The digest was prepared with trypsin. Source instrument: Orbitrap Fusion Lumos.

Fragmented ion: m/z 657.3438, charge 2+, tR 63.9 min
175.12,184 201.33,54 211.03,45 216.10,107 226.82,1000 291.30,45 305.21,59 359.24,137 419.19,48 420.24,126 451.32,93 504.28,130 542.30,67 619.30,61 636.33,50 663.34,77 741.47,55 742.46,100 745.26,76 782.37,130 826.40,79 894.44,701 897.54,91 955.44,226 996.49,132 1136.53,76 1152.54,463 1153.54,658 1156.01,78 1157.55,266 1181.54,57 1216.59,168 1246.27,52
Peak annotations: 175.12 [y1 +R] | 359.24 [y3 +LA] | 894.44 [y7] | 420.24 [b1 +[+304.2071]-D] | 663.34 [b3 +WG] | 826.40 [b4 +Y] | 955.44 [b5 +E] | 305.21 [tag ion]
Likeliest peptide: [+304.2071]-DWGYELAR, 0.95
Chemical formula: C54[13C]7H89N13[15N]2O17; Calculated mass: 1312.6736 Da; Mass error: -0.5 ppm; Bond coverage: 5 of 7; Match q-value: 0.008; Stretches of unproven order: W2-G3, L6-A7